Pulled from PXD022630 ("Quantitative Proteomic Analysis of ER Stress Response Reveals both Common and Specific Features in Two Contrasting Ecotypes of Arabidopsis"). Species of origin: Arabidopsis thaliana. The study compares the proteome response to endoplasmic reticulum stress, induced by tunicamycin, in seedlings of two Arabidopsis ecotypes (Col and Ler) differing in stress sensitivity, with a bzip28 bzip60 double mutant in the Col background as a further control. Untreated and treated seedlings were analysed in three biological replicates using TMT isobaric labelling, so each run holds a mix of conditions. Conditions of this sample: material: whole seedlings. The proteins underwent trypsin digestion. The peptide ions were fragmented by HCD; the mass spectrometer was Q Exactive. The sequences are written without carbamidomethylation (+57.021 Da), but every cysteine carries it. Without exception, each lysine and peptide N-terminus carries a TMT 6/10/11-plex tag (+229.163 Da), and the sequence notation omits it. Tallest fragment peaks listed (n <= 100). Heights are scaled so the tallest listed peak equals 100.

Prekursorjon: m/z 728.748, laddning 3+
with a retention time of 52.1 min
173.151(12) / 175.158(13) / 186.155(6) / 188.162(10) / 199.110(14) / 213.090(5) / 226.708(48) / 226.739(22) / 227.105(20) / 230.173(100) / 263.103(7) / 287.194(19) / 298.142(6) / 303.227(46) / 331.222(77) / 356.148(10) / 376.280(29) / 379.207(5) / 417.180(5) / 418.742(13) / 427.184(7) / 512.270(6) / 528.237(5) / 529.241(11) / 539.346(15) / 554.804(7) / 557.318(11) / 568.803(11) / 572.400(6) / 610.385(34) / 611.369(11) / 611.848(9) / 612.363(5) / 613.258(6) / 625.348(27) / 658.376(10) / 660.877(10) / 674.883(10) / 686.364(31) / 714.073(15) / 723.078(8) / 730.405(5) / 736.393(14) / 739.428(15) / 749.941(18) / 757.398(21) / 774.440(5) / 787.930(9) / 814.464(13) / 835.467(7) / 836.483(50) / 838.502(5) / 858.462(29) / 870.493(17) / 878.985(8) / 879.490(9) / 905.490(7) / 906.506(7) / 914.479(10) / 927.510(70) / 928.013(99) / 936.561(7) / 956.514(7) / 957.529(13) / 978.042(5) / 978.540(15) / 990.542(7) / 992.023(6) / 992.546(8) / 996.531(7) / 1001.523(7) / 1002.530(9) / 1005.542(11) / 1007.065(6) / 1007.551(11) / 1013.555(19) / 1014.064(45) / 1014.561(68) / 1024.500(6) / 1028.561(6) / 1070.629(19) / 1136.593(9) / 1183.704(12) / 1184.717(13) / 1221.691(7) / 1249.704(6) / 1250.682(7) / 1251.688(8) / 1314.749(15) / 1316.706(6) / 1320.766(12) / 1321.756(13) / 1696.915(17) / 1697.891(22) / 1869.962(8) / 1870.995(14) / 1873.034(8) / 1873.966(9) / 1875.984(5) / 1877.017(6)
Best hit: no reliable match
Measured neutral mass: 2183.222 Da